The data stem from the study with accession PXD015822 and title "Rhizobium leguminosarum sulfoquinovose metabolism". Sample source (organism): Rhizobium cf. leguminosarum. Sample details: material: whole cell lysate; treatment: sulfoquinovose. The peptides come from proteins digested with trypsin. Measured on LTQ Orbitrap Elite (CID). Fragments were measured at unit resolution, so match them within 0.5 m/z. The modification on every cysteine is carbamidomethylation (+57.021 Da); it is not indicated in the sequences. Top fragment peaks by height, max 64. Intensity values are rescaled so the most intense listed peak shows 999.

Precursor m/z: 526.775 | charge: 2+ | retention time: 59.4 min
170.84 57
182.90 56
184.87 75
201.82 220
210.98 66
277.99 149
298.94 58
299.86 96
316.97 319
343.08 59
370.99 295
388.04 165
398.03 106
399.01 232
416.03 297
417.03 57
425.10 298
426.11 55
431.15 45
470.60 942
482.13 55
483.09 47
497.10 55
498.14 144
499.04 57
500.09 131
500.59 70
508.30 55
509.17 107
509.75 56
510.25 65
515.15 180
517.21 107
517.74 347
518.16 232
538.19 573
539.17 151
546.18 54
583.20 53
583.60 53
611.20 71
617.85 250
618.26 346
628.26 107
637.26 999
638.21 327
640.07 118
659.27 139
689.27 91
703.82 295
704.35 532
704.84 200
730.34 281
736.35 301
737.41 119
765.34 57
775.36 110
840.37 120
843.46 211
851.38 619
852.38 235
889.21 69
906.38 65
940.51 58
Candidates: {"SNDVVLFMK": "almost certain"}
PTMs: none | Formula: C47H77N11O14S | Monoisotopic mass: 1051.5372 Da | Matched intensity: 53% | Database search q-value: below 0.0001 | Stretches of unproven order: S1-N2
Peak labels: b2-NH3 184.87; y2 277.99; b3-H2O 298.94; b3 316.97; a4 388.04; b4-H2O 398.03; b4-NH3 399.01; b4 416.03; b4 isotope 417.03; y3 425.10; b5-H2O 497.10; b5-NH3 498.14; b5-NH3 isotope 499.04; b5 515.15; parent-H2O++ 517.74; y4 538.19; y4 isotope 539.17; b6-NH3 611.20; b6 628.26; y5 637.26; y5 isotope 638.21; y6 736.35; y6 isotope 737.41; b7 775.36; y7 851.38; y7 isotope 852.38; b8-NH3 889.21; b8 906.38